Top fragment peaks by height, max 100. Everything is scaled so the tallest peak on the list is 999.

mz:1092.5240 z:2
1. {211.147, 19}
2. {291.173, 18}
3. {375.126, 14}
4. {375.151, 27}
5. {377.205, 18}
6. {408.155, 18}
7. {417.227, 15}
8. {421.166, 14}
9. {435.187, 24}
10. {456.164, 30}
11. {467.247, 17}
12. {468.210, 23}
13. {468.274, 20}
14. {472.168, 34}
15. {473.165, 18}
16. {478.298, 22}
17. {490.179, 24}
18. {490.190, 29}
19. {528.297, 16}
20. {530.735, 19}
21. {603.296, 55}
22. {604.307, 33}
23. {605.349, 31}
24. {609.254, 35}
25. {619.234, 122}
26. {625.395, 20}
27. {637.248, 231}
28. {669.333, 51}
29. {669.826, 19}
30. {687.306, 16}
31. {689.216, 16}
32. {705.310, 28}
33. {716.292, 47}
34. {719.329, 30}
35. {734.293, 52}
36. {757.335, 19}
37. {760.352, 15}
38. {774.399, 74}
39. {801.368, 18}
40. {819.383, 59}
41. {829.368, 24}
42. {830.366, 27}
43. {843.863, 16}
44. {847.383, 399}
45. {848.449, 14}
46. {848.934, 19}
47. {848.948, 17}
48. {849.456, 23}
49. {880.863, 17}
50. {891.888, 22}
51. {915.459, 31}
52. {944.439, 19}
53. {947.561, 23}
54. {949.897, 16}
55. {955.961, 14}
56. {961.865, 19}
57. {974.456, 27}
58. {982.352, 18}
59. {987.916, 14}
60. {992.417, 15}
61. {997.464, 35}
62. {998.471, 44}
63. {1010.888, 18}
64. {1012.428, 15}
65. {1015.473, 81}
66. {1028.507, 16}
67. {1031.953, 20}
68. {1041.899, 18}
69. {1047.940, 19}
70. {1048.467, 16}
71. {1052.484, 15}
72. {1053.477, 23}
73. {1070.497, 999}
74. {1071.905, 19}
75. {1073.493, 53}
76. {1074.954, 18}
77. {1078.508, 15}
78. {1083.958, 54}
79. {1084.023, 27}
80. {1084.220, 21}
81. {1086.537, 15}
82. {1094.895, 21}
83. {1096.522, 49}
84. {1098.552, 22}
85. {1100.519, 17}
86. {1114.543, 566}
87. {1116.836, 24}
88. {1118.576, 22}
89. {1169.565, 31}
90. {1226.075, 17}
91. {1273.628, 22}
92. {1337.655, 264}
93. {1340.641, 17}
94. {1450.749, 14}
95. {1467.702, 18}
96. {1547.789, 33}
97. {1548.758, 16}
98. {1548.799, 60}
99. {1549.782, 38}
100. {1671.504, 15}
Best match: ESGTDFPIPAVPPGTDPETEK, 0.99
PTMs: none | Chemical formula: C96H146N22O36 | Precursor error: +2.9 ppm | Matched intensity: 72% | Bonds covered: 12 of 20 | Protein: Septin-4 (SEPTIN4, O43236) | Organism: Homo sapiens | Observed mass: 2183.033 Da | Stretches of unproven order: E1-G3, P12-G14, T15-D16, P17-E18, T19-K21
Peak annotations: {"377.205": "y3", "603.296": "y5", "819.383": "y7", "1070.497": "y10", "1169.565": "y11", "1337.655": "y13", "669.333": "y13^2", "1450.749": "y14", "1547.789": "y15", "774.399": "y15^2", "955.961": "y18^2", "375.151": "b4", "490.179": "b5", "637.248": "b6", "734.293": "b7", "847.383": "b8", "944.439": "b9", "1015.473": "b10", "1114.543": "b11", "801.368": "y7-18", "1052.484": "y10-18", "1053.477": "y10-17", "472.168": "b5-18", "619.234": "b6-18", "716.292": "b7-18", "829.368": "b8-18", "997.464": "b10-18", "1096.522": "b11-18", "609.254": "a6", "1084.023": "prec-17^2", "468.210": "internal-PPGTD", "998.471": "b10-18 isotope", "1548.799": "y15 isotope"}

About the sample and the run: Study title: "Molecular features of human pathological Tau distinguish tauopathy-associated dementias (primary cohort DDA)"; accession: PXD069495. The sample was taken from Homo sapiens. Conditions of this sample: material: cerebral cortex; clinical group: chronic traumatic encephalopathy; extract: sarkosyl-insoluble fraction. The peptides result from digestion with trypsin. Instrument: timsTOF Pro.